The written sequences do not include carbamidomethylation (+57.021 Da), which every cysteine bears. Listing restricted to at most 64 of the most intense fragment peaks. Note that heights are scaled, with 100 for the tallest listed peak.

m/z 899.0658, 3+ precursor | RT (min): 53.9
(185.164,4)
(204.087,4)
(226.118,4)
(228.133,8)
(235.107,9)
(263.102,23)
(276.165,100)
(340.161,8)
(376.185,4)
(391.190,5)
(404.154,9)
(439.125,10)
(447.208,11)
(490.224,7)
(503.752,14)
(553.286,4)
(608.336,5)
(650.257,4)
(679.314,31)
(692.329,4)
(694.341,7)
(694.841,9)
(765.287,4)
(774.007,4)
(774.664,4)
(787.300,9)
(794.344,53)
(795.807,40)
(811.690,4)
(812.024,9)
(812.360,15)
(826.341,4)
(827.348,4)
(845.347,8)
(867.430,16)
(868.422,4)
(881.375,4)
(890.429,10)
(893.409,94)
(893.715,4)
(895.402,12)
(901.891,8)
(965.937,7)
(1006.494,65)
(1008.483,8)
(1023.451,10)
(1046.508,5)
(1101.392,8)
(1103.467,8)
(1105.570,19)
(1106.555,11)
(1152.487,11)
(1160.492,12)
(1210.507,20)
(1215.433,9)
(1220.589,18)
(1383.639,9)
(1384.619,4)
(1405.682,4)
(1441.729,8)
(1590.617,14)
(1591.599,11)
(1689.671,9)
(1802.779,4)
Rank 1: FDINCDKTGTCYDVIVDCKDTR (0.99)
Chemical formula: C111H175N31O41S3
Error: +1.2 ppm
Share of listed intensity explained: 80%
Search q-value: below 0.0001
Measured neutral mass: 2694.176 Da
Assigned peaks:
ion	m/z
int IN	228.133
a2	235.107
b2	263.102
y2	276.165
y5^2+	340.161
b3	376.185
y3	391.190
int CYD	439.125
y7^2+	447.208
b4	490.224
y8^2+	503.752
y9^2+	553.286
b5	650.257
y5	679.314
y11^2+	692.329
b6	765.287
b13-NH3^2+	787.300
y6	794.344
b13^2+	795.807
y20^3+	811.690
y20^3+ isotope	812.024
y20^3+ 2nd isotope	812.360
b14^2+	845.347
y7	893.409
b15^2+	901.891
y16^2+	965.937
y8	1006.494
y17^2+	1023.451
y18^2+	1103.467
y9	1105.570
b10	1152.487
y19^2+	1160.492
b20^2+	1210.507
y10	1220.589
y11	1383.639
b13	1590.617
b14	1689.671
b15	1802.779

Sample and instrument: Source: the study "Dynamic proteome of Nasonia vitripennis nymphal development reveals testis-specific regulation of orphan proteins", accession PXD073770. This sample is of Nasonia vitripennis origin. Protease for the digest: trypsin. Analysis was carried out on Q Exactive HF.